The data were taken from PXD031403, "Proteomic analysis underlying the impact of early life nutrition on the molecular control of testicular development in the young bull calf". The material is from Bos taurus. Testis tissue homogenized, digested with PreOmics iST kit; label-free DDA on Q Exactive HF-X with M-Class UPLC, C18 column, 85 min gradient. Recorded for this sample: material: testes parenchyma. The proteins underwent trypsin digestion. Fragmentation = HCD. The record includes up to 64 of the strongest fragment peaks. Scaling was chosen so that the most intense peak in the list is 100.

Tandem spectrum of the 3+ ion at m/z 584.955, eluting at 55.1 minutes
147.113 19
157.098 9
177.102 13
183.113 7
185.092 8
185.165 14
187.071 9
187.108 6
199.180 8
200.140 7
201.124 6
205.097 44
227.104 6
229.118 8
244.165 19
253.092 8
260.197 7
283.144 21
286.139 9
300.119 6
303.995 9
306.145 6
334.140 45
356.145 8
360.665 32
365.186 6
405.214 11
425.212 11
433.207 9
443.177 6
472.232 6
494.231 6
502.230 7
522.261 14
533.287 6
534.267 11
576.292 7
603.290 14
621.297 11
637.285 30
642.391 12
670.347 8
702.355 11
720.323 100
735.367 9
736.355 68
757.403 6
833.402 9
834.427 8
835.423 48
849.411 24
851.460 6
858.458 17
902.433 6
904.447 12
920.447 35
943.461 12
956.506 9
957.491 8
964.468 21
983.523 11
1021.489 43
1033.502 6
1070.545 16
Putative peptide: EHPAVSVEALPEESMK (99%)
Monoisotopic mass: 1751.8400 Da; Bonds covered: 8 of 15; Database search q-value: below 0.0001; Neutral mass: 1751.843 Da
What each peak is: 147.113 y1; 356.145 internal-PEE; 360.665 y6^2+; 365.186 y3; 425.212 b8^2+; 443.177 internal-PEES; 494.231 y4; 534.267 b5; 603.290 b6-H2O; 621.297 b6; 702.355 b7-H2O; 720.323 y6; 735.367 y14-NH3^2+; 833.402 y7; 849.411 b8; 902.433 b9-H2O; 904.447 y8; 920.447 b9